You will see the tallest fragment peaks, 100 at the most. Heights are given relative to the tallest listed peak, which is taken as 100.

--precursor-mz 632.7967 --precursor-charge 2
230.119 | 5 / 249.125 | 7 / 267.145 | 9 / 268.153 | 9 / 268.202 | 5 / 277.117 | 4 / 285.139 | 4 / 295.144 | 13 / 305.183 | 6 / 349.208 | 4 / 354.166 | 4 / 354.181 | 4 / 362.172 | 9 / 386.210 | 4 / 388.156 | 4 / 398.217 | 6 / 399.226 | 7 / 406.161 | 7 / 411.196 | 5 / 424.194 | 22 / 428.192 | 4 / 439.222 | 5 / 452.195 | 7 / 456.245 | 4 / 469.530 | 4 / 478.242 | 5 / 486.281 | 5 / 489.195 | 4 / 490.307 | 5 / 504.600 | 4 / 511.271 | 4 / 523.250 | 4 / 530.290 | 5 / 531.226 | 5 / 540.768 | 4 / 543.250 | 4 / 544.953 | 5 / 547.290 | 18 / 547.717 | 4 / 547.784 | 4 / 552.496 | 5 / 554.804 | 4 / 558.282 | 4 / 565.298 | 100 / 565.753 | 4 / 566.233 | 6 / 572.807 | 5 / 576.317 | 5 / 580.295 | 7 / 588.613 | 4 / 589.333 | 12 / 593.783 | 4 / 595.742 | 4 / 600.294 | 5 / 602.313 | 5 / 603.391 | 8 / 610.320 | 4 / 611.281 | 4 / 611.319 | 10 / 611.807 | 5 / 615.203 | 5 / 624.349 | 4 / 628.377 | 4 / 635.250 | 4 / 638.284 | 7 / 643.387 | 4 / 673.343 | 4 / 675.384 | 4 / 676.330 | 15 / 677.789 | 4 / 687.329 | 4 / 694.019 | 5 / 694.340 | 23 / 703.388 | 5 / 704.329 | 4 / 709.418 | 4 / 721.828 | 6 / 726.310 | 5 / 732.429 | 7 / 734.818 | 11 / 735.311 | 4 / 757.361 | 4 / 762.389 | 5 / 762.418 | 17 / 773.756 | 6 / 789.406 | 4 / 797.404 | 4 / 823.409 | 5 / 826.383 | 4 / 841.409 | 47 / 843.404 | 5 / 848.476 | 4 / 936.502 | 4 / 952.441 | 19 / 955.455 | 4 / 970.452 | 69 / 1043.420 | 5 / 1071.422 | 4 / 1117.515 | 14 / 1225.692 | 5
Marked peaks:
- 565.298: y(5)+
- 970.452: y(8)+
- 841.409: y(7)+
- 694.340: y(6)+
- 952.441: y(8)-H2O+
- 547.290: y(5)-H2O+
- 676.330: y(6)-H2O+
- 1117.515: y(9)+
- 295.144: b(2)+
- 362.172: internal-PYT
- 249.125: internal-FE-CO
- 406.161: internal-EFE
- 305.183: y(3)+
- 277.117: internal-FE
Potential peptides: {"FFEFEPYTGK": 0.99}
Modified residues: none; Molecular formula: C63H81N11O17; Error: -1.9 ppm; Bond coverage: 6 of 9; Residues whose order the peaks leave open: P6-Y7, T8-K10

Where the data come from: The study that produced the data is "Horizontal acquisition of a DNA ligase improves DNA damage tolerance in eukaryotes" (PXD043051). Organism of origin: Adineta vaga. Sample conditions: material: whole animal soluble protein extract. Proteins were cut into peptides with trypsin. For these measurements the instrument was timsTOF Pro.